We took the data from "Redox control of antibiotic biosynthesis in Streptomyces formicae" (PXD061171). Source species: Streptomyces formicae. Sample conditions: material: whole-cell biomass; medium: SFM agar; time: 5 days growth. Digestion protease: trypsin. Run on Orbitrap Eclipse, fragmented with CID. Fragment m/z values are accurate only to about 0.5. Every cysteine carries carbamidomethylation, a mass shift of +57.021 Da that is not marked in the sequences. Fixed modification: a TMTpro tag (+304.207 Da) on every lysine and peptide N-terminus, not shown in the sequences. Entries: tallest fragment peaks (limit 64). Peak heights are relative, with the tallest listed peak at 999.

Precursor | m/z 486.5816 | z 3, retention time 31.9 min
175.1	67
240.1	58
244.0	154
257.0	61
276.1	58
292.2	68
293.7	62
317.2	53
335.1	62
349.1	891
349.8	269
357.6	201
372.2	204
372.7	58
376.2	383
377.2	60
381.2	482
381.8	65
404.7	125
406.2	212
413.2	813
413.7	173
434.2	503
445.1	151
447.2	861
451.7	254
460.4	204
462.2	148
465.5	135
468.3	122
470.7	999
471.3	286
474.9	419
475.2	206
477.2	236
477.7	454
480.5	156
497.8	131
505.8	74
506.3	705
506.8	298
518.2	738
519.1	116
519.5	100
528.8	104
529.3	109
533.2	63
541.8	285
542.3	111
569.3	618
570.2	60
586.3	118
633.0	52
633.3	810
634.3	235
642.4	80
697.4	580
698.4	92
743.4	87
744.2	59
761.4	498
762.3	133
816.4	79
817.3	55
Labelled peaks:
| m/z | ion |
|---|---|
| 175.1 | y1 +R |
| 376.2 | y3 +NS |
| 447.2 | y4 +A |
| 518.2 | y5 +A |
| 633.3 | y6 +D |
| 317.2 | y6^2 |
| 761.4 | y7 +Q |
| 381.2 | y7^2 |
| 445.1 | y8^2 +Q |
| 406.2 | b1 +T |
| 569.3 | b2 +Y |
| 697.4 | b3 +Q |
| 470.7 | b5^2 +QD |
| 506.3 | b6^2 +A |
| 541.8 | b7^2 +A |
| 642.4 | b9^2 +NS |
| 743.4 | y7-H2O |
| 377.2 | y3+i |
| 519.1 | y5+i |
| 570.2 | b2+i |
| 634.3 | y6+i |
| 698.4 | b3+i |
| 762.3 | y7+i |
Call: TYQQDAANSR, 99%
Formula: C54[13C]7H97N17[15N]2O22
Precursor error: -0.1 ppm
Share of listed intensity explained: 52%
Bonds covered: 8 of 9
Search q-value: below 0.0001
From protein: Delta-aminolevulinic acid dehydratase (KY5_4543, A0A291QCY3)
Organism: Streptomyces formicae
Order not fixed by the main ion series: N8-S9